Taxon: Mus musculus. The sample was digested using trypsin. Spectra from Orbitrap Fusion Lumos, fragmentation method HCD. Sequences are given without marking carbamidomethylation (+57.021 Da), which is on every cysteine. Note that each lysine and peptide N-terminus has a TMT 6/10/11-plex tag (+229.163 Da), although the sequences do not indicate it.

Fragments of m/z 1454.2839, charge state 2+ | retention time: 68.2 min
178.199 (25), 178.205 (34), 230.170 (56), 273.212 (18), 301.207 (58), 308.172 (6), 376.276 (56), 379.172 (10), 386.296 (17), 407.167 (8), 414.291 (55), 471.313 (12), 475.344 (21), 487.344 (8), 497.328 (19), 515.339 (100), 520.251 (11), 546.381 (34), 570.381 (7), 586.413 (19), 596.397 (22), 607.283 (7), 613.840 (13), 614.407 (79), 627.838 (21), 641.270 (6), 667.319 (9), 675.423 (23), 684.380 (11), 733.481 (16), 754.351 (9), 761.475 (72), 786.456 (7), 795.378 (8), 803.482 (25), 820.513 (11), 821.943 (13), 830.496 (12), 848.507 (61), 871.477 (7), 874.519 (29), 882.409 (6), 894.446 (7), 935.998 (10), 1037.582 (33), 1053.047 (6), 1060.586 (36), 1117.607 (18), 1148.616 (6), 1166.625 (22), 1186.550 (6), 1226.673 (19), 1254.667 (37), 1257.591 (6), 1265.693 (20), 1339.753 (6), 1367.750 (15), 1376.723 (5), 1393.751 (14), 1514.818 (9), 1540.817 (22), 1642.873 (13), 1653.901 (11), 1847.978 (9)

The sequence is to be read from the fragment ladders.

At charge 2+, a precursor m/z of 1454.2839 gives a neutral mass of 2906.553 Da.

y series, C-terminal residue first, counted from water plus a proton (19.018):
y1 376.276: +357.258 = K(+229.16)
y2 475.344: +99.068 = V
y3 546.381: +71.037 = A
y4 675.423: +129.042 = E
y5 803.482: +128.059 = Q
y6 874.519: +71.037 = A
y7 1037.582: +163.063 = Y
y8 1166.625: +129.043 = E
y9 1265.693: +99.068 = V
y10 1393.751: +128.058 = Q
y11 1540.817: +147.066 = F
y12 1653.901: +113.084 = L/I
y14 1847.978: +194.077 = maybe G + H; order not shown
Gap between the last y ion and the whole peptide (MH+): 1059.58 = a stretch that the mass alone does not identify

Reading from the N-terminal end, the b series starts at a proton (1.007):
b1 301.207: +300.200 = A with the terminal +229.16
b2 414.291: +113.084 = L/I
b3 515.339: +101.048 = T
b4 614.407: +99.068 = V
b5 761.475: +147.068 = F
b6 848.507: +87.032 = S
b8 1060.586: +212.079 = maybe D + P; order not shown
b9 1117.607: +57.021 = G
b10 1254.667: +137.060 = H
b11 1367.750: +113.083 = L/I
b12 1514.818: +147.068 = F
b13 1642.873: +128.055 = Q

So far the sequence reads ALTVFS(212.079 Da)GHLFQVEYAQEAVK, with masses in place of the unread parts. Any L could be I.

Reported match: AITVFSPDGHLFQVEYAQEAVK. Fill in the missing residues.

PD accounts for the 212.079 gap (calc. 212.080).
Total: 2906.558 Da calculated, 2906.553 Da from the precursor.

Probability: 0.99
Annotated peaks:
| m/z | ion |
|---|---|
| 376.276 | y_1 +K |
| 475.344 | y_2 +V |
| 546.381 | y_3 +A |
| 675.423 | y_4 +E |
| 803.482 | y_5 +Q |
| 874.519 | y_6 +A |
| 1037.582 | y_7 +Y |
| 1166.625 | y_8 +E |
| 1265.693 | y_9 +V |
| 1393.751 | y_10 +Q |
| 1540.817 | y_11 +F |
| 1653.901 | y_12 +L |
| 1847.978 | y_14 +GH |
| 301.207 | b_1 +A |
| 414.291 | b_2 +I |
| 515.339 | b_3 +T |
| 614.407 | b_4 +V |
| 761.475 | b_5 +F |
| 848.507 | b_6 +S |
| 1060.586 | b_8 +PD |
| 1117.607 | b_9 +G |
| 1254.667 | b_10 +H |
| 1367.750 | b_11 +L |
| 684.380 | b_11++ |
| 1514.818 | b_12 +F |
| 1642.873 | b_13 +Q |
| 821.943 | b_13++ |
| 871.477 | b_14++ +V |
| 935.998 | b_15++ +E |
| 1053.047 | b_17++ +YA |
| 786.456 | y_5-NH3 |
| 1148.616 | y_8-H2O |
| 1376.723 | y_10-NH3 |
| 497.328 | b_3-H2O |
| 596.397 | b_4-H2O |
| 830.496 | b_6-H2O |
| 273.212 | a_1 |
| 386.296 | a_2 |
| 487.344 | a_3 |
| 586.413 | a_4 |
| 733.481 | a_5 |
| 820.513 | a_6 |
| 1226.673 | a_10 |
| 1339.753 | a_11 |
| 308.172 | int GHL |
| 407.167 | int PDGH |
| 520.251 | int PDGHL |
| 667.319 | int PDGHLF |
| 230.170 | tag ion |